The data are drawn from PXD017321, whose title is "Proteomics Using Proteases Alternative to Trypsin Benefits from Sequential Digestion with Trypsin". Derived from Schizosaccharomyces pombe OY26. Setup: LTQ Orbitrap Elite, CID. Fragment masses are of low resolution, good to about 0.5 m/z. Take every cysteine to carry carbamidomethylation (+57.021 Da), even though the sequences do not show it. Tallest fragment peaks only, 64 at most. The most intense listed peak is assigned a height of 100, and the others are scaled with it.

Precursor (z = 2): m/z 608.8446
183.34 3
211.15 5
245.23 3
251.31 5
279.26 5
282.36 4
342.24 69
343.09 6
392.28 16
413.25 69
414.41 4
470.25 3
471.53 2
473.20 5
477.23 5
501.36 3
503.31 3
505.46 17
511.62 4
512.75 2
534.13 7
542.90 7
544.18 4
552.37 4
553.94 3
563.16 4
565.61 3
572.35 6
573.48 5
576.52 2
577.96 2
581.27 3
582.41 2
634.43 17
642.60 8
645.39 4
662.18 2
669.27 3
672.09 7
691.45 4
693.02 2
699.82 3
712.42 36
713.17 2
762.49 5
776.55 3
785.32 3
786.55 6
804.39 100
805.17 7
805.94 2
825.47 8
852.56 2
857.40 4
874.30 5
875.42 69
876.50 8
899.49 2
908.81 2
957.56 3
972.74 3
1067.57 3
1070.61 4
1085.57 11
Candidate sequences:
1. DYLIEGLAPLL (prob. 0.99)
PTMs: none; Calculated monoisotopic mass: 1215.6751 Da; Explained intensity: 71%; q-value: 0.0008; Protein match: 6-phosphogluconate dehydrogenase, decarboxylating (SPBC660.16, P78812); Location: 85-95; Protein's organism: Schizosaccharomyces pombe; Neutral mass: 1215.675 Da; Cleavage: one end was not made by the enzyme
Interpreted peaks:
183.34 3 none
211.15 5 none
245.23 3 y2
251.31 5 none
279.26 5 none
282.36 4 none
342.24 69 y3
343.09 6 none
392.28 16 b3
413.25 69 y4
414.41 4 y4 isotope
470.25 3 none
471.53 2 none
473.20 5 none
477.23 5 a4
501.36 3 none
503.31 3 none
505.46 17 b4
511.62 4 none
512.75 2 none
534.13 7 none
542.90 7 none
544.18 4 none
552.37 4 none
553.94 3 none
563.16 4 none
565.61 3 none
572.35 6 none
573.48 5 none
576.52 2 none
577.96 2 none
581.27 3 none
582.41 2 none
634.43 17 b5
642.60 8 none
645.39 4 none
662.18 2 none
669.27 3 none
672.09 7 none
691.45 4 b6
693.02 2 none
699.82 3 none
712.42 36 y7
713.17 2 none
762.49 5 none
776.55 3 none
785.32 3 none
786.55 6 none
804.39 100 b7
805.17 7 none
805.94 2 none
825.47 8 y8
852.56 2 none
857.40 4 b8-18
874.30 5 none
875.42 69 b8
876.50 8 b8 isotope
899.49 2 none
908.81 2 none
957.56 3 none
972.74 3 none
1067.57 3 b10-18
1070.61 4 none
1085.57 11 b10